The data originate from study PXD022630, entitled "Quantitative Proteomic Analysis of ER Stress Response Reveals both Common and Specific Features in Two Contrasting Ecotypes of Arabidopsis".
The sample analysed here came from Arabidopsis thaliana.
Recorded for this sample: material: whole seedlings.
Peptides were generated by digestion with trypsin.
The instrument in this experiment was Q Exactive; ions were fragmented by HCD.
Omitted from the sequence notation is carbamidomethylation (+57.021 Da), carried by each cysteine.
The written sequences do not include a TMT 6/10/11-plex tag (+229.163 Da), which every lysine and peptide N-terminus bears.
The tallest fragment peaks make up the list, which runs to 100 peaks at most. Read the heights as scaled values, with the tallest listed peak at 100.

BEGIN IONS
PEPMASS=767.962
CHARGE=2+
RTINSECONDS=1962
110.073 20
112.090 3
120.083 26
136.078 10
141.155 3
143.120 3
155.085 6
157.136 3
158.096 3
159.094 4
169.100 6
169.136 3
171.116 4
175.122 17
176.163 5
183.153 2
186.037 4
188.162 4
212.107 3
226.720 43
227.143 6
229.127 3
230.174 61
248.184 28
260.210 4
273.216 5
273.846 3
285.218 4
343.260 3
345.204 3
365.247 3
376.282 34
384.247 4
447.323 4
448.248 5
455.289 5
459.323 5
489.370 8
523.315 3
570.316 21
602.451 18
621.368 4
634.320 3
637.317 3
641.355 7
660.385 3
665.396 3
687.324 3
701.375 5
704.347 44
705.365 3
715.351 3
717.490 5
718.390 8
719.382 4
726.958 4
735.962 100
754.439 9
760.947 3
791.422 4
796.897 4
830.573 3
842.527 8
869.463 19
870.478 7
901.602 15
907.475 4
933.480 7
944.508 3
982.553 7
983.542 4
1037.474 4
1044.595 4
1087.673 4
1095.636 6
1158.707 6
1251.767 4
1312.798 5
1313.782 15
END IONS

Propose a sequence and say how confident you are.
M[Oxidation]AADAIDLLK
ID confidence: very high

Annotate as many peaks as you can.
230.17 is cleaved tag | 376.28 is y1 | 384.25 is b2-CH4SO | 448.25 is b2 | 455.29 is b3-CH4SO | 489.37 is y2 | 570.32 is b4-CH4SO | 602.45 is y3 | 634.32 is b4 | 641.36 is b5-CH4SO | 687.32 is b5-H2O | 705.37 is b5 | 717.49 is y4 | 735.96 is precursor-CH4SO++ | 754.44 is b6-CH4SO | 830.57 is y5 | 869.46 is b7-CH4SO | 870.48 is b7-CH4SO 13C | 901.60 is y6 | 933.48 is b7 | 982.55 is b8-CH4SO | 983.54 is b8-CH4SO 13C | 1087.67 is y8 | 1095.64 is b9-CH4SO | 1158.71 is y9